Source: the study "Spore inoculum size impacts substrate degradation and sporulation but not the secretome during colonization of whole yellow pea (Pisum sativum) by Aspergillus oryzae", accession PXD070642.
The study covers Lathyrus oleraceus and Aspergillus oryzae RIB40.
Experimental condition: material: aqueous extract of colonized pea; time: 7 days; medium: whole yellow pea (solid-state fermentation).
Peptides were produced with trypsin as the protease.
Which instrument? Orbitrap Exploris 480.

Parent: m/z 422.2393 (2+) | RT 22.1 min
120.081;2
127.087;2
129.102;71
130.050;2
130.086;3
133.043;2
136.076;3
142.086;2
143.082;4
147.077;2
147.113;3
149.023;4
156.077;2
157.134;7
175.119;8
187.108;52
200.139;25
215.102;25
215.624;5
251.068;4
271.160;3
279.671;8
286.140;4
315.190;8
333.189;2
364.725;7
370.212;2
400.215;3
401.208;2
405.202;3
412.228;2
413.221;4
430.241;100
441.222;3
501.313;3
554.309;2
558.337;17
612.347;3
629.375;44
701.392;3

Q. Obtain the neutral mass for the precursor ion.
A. 842.464 Da, obtained as 2 × (m/z − 1.00728).

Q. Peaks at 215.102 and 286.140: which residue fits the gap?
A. The two peaks differ by 71.038; this matches alanine (A), residue mass 71.037.

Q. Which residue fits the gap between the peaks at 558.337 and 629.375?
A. For a gap of 71.038, the match is alanine (A), with residue mass 71.037.

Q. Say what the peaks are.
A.
175.12 → y1 +R
333.19 → y3 +TG
430.24 → y4 +P
215.62 → y4²⁺
558.34 → y5 +K
279.67 → y5²⁺
629.38 → y6 +A
315.19 → y6²⁺
364.73 → y7²⁺ +V
215.10 → b2 +DV
286.14 → b3 +A
412.23 → y4-H2O
271.16 → y5-NH3²⁺
187.11 → a2
200.14 → internal AK

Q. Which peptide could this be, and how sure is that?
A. DVAKPTGR [high]

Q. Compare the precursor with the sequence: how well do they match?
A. The calculated value is m/z 422.2378, and the resulting error is +3.6 ppm.

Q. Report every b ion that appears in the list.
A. b2 and b3.

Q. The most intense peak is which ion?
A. Identity of m/z 430.241: y4 - the last 4 residues (PTGR), charge 1+.

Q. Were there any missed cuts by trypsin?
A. None present.